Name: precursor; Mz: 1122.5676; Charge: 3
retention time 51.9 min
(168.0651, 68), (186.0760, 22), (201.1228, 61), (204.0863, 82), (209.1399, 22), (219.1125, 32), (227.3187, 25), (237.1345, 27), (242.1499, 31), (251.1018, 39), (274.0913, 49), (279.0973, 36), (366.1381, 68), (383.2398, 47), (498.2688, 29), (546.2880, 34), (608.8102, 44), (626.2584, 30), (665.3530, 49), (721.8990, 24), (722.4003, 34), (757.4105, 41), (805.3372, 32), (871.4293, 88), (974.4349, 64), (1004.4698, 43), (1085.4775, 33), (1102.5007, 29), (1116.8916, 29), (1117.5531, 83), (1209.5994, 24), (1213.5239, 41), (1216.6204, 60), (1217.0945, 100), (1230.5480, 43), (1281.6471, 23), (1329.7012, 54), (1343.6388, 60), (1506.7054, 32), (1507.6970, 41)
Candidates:
1. DLGEENFKALVLIAFAQYLQQCPFEDHVK (confidence 99%)
Calculated mass: 3364.6802 Da
Precursor error: +0.2 ppm
Measured neutral mass: 3364.681 Da
Order taken from the database: D1-F7, K8-A9, F15-Q17, P23-E25, H27-K29
Peak labels: y(7) 871.4293, b(10) 1117.5531, y(8) 974.4349, a(2) 201.1228, b(11) 1216.6204, y(11) 1343.6388, b(12) 1329.7012, b(12)^2 665.3530, y(3) 383.2398, b(11)^2 608.8102, y(10) 1230.5480, b(9) 1004.4698, b(14)^2 757.4105, y(10)-NH3 1213.5239, y(12) 13C 1507.6970, b(13)^2 13C 722.4003, y(9)-NH3 1085.4775, internal AF 219.1125, y(12) 1506.7054, b(7) 805.3372, internal LQ 242.1499, internal PFEDH 626.2584, precursor-NH3^3 1116.8916, y(9) 1102.5007, y(4) 498.2688, internal HV 237.1345, b(13)^2 721.8990, internal HV-CO 209.1399

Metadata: The sample was digested using trypsin. Fragmentation was done with HCD.